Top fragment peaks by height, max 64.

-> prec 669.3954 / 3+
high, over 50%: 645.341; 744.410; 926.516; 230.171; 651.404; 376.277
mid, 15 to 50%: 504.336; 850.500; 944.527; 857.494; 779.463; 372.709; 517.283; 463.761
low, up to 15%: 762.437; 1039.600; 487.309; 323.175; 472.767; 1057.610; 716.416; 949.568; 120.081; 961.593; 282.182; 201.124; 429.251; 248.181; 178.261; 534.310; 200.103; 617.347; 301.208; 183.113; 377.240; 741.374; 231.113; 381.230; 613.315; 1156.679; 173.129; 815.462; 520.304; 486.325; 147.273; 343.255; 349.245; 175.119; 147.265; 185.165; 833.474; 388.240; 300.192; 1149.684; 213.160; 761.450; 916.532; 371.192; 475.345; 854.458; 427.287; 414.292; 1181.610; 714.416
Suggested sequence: [+229.1629]-ASEQVLSLVAQFQK[+229.1629] (0.99)
Modifications: a TMT 6/10/11-plex tag on the N-terminus and a TMT 6/10/11-plex tag on K14
Elemental formula: C85[13C]8H154N20[15N]2O26
Monoisotopic mass: 2005.1614 Da
Mass error: +1.5 ppm
Matched intensity: 81%
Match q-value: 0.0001
Peaks accounted for:
immonium F: 120.081
internal-LS-CO: 173.129
internal-LS-H2O: 183.113
internal-VL-CO: 185.165
internal-AQ: 200.103
internal-LS: 201.124
internal-VL: 213.160
cleaved tag: 230.171
internal-VLS-H2O: 282.182
internal-VLS: 300.192
b1: 301.208
y1: 376.277
b2: 388.240
y2-H2O: 486.325
y2-NH3: 487.309
y2: 504.336
b3: 517.283
a4: 617.347
b4: 645.341
y3: 651.404
a5: 716.416
b5: 744.410
y4-H2O: 761.450
y4-NH3: 762.437
y4: 779.463
y5-NH3: 833.474
y5: 850.500
b6: 857.494
a7: 916.532
b7-H2O: 926.516
b7: 944.527
y6: 949.568
b8-H2O: 1039.600
b8: 1057.610
y8: 1149.684
b9: 1156.679

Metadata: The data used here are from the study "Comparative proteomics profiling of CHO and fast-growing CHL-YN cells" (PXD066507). Sample origin: Cricetulus griseus. Experimental condition: tmt channels: CHO-K1-IgG cells, CHL-YN-IgG cells, lung tissue (triplicates); fraction: 24. The peptides come from proteins digested with trypsin. Acquired on Orbitrap Fusion Lumos with HCD.